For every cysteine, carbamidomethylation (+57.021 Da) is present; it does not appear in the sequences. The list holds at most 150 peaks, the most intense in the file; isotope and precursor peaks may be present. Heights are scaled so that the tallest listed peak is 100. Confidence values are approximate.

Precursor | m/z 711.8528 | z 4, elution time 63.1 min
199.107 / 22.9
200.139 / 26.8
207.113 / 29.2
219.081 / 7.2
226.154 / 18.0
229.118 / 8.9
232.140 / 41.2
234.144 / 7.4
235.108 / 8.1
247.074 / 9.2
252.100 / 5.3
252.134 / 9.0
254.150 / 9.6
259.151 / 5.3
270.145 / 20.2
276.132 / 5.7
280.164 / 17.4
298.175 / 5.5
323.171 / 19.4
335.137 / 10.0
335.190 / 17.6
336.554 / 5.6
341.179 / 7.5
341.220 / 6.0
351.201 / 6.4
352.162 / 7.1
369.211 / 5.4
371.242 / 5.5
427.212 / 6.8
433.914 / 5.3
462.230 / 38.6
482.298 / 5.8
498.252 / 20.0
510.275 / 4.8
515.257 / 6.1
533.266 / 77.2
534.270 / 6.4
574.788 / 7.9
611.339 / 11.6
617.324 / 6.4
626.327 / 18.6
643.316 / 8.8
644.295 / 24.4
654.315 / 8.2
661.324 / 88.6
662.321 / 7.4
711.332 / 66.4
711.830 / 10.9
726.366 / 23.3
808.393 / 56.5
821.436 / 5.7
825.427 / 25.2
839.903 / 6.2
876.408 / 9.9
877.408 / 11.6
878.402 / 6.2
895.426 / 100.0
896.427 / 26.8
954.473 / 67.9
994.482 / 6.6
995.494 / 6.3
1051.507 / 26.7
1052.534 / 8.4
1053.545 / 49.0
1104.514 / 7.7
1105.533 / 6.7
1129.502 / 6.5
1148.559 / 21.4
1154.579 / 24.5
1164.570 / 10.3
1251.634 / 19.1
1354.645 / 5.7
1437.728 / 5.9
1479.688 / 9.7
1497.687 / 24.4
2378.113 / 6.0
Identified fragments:
ion	m/z
b2	200.139
internal SF-CO	207.113
internal KP	226.154
y2	232.140
internal SF	235.108
internal PAT-H2O	252.134
internal PGV	254.150
internal PAT	270.145
internal FQ	276.132
b3-NH3	280.164
internal SPGV	341.179
b7++	341.220
b4-NH3	351.201
internal PATV	369.211
y4	462.230
internal PATVL	482.298
y5-H2O	515.257
y5	533.266
y5 isotope	534.270
y11++	574.788
b13-H2O++	617.324
y6-H2O	643.316
y6-NH3	644.295
y6	661.324
y7	808.393
b17-H2O++	839.903
y8-H2O	877.408
y8	895.426
y8 isotope	896.427
y9	994.482
y9 isotope	995.494
y10	1051.507
y11	1148.559
Peptide candidates:
  AKPATVLTTHSSGWDGSPGVSFQATEGR, 90%
Modified residues: none
Monoisotopic mass: 2843.3838 Da
Precursor mass error: -0.6 ppm
Matched intensity: 55%
Taxon: Felis catus
Measured neutral mass: 2843.382 Da
Order taken from the database: A1-K2, P3-L7, T8-S17, T25-E26, G27-R28

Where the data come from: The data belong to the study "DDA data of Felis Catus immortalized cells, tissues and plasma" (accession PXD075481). Species sampled: Felis catus. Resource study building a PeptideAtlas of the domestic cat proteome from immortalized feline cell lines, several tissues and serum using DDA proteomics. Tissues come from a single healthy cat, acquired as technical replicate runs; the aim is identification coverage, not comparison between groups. Conditions of this sample: material: brain tissue; health: healthy. Digestion enzyme: trypsin. Instrument: Q Exactive HF (fragmentation by HCD).